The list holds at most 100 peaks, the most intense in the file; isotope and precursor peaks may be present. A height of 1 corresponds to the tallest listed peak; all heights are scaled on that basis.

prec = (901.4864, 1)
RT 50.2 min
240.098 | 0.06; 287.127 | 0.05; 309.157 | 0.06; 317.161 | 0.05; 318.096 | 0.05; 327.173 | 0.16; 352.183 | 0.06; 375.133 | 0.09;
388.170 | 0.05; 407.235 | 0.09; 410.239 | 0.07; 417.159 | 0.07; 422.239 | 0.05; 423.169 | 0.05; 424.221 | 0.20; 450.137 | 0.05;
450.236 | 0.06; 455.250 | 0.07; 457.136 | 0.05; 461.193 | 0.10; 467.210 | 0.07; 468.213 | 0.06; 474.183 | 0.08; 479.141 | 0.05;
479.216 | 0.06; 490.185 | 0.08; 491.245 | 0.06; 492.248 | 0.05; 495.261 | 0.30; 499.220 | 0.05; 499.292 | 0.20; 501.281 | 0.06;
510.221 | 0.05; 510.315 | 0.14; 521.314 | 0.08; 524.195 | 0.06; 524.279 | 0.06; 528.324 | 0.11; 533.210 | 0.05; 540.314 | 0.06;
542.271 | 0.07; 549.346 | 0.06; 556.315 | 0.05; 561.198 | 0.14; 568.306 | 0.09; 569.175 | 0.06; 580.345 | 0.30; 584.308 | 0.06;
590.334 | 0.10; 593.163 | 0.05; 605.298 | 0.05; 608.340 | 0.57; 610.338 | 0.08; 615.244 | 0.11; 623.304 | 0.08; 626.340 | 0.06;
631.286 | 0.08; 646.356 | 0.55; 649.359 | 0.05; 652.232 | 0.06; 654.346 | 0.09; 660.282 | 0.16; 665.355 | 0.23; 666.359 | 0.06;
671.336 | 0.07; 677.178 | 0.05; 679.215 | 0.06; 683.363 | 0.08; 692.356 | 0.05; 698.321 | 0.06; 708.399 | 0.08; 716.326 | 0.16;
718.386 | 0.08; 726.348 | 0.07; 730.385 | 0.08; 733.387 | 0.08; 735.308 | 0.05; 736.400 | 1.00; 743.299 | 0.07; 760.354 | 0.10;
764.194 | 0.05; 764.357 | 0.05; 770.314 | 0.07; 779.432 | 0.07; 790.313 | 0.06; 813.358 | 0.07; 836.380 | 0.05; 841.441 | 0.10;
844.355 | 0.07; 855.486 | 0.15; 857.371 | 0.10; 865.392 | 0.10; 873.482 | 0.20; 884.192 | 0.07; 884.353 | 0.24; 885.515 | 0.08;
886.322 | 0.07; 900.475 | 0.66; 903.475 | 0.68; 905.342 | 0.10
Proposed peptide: APSPAALGAF
Probability correct: 0.99
Lower-ranked matches: none
Modified residues: none
Calculated mass: 900.4705 Da
Share of listed intensity explained: 32%
Cleavages seen: 7 of 9
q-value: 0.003
Organism: Homo sapiens
Measured neutral mass: 900.479 Da
Order not shown by the fragments: A1-P2, P4-A5
Identified fragments: y4 (407.235), y7 (646.356), y8 (733.387), b5 (424.221), b6 (495.261), b7 (608.340), b8 (665.355), b9 (736.400), b7-H2O (590.334), b9-H2O (718.386), a7 (580.345), a9 (708.399), internal-PAALG (410.239), b8 13C (666.359)

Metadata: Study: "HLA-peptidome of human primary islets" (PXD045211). The biological material was derived from Homo sapiens. Recorded for this sample: material: pancreatic islets; clinical group: non-diabetic donor; treatment: none (untreated); extract: HLA class I-bound peptides (W6/32 immunoprecipitation). The spectra come from peptides that were not subjected to protease digestion. Acquisition instrument: timsTOF SCP.